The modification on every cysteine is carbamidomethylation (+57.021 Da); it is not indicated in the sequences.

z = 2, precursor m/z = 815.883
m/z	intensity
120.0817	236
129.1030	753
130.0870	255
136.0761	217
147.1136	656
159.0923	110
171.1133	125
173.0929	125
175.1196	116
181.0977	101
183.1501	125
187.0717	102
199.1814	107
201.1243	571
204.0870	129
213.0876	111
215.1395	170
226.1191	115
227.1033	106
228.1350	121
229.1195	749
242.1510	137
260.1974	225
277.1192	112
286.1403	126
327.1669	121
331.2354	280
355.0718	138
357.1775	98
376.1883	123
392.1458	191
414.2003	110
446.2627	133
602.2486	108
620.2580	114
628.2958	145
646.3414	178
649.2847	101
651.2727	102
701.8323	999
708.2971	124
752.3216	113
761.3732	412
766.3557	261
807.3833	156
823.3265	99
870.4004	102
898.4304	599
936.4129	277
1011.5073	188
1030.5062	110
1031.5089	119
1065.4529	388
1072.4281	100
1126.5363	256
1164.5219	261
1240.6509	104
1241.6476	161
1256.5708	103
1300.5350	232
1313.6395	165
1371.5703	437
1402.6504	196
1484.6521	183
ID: VEFEDLHDAEDAIK (99%)
Cleavages seen: 12 of 13
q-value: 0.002
Precursor neutral mass: 1629.751 Da
Peptide ends: one end was not made by the enzyme
Residues the ladder does not order: A9-E10
Annotation: 147.1136 = y1; 260.1974 = y2; 331.2354 = y3; 446.2627 = y4; 646.3414 = y6; 761.3732 = y7; 898.4304 = y8; 1011.5073 = y9; 1126.5363 = y10; 628.2958 = y11++; 1402.6504 = y12; 701.8323 = y12++; 766.3557 = y13++; 229.1195 = b2; 376.1883 = b3; 620.2580 = b5; 870.4004 = b7; 1300.5350 = b11; 1371.5703 = b12; 1484.6521 = b13; 129.1030 = y1-H2O; 130.0870 = y1-NH3; 602.2486 = b5-H2O; 201.1243 = a2; 187.0717 = int(DA); 277.1192 = int(EF); 392.1458 = int(FED); 120.0817 = Imm-F

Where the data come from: Proteolysis: trypsin. Which instrument and fragmentation? Q Exactive and HCD.